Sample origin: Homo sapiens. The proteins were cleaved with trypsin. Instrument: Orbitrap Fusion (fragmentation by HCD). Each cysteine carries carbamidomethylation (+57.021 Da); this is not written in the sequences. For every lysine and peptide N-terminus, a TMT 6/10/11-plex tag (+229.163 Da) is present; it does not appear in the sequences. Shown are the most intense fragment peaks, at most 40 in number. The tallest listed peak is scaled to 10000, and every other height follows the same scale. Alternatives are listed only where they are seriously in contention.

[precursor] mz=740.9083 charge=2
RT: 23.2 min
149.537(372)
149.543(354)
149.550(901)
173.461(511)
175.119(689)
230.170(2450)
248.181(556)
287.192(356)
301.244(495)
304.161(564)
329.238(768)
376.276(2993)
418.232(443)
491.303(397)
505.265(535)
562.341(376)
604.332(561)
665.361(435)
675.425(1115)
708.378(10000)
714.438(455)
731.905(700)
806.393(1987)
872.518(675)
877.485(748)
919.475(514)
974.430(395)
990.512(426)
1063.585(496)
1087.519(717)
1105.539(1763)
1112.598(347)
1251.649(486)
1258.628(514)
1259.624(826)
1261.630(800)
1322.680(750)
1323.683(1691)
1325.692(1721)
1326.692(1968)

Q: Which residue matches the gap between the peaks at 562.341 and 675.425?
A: Spacing 113.084 -> leucine or isoleucine (L/I), residue mass 113.084.

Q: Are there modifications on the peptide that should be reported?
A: None to report.

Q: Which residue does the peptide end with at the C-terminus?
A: That is lysine (K).

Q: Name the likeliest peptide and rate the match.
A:
1. GMSVSDLADK | 99%

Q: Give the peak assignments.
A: [(376.276, "y1 +K"), (491.303, "y2 +D"), (562.341, "y3 +A"), (675.425, "y4 +L"), (877.485, "y6 +SD"), (1063.585, "y8 +SV"), (287.192, "b1 +G"), (418.232, "b2 +M"), (505.265, "b3 +S"), (604.332, "b4 +V"), (806.393, "b6 +SD"), (919.475, "b7 +L"), (990.512, "b8 +A"), (1105.539, "b9 +D"), (1087.519, "b9-H2O"), (731.905, "p-H2O^2"), (230.170, "tag ion")]